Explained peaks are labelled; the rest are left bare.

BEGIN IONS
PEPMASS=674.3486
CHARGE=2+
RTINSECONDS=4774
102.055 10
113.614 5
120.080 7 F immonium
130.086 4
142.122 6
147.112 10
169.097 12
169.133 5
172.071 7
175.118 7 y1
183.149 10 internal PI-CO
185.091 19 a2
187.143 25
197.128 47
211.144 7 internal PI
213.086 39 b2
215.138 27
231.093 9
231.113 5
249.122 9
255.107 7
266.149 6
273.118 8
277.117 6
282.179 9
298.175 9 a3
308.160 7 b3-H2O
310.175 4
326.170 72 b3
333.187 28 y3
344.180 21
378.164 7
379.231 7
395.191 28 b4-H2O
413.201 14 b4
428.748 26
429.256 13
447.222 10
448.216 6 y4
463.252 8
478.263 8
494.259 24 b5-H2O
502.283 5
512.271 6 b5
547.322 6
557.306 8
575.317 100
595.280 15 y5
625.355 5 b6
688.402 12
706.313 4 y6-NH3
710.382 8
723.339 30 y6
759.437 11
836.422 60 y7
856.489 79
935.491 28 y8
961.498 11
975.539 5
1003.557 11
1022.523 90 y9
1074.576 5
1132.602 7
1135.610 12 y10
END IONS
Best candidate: DPISVIQFDGTR - secure
Molecular formula: C59H94N16O20 | Calculated monoisotopic mass: 1346.6830 Da | Precursor error: -0.3 ppm | Precursor neutral mass: 1346.683 Da
Further peaks fit a co-eluting peptide: LTEFPALPPAYK (2+, m/z 673.87): y1 147.112, b2 215.138, y2 310.175, b3 344.180, y4 478.263, y5 575.317, y6 688.402, y7 759.437, y8 856.489, y9 1003.557, y10 1132.602

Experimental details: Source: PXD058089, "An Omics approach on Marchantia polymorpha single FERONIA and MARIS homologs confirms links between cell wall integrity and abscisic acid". Sample species: Marchantia polymorpha. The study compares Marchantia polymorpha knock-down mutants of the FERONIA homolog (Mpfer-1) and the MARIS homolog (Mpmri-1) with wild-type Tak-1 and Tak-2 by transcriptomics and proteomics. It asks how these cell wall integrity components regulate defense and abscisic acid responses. The sample: run type: fraction series; material: thallus with rhizoids; pooled conditions: Tak-1, Tak-2, Mpfer-1, Mpmri-1; extract: strong cation exchange fractionation; fraction: SCX fraction 5. Protein digestion was performed with trypsin. The instrument was Q Exactive Plus, and the fragmentation method was HCD.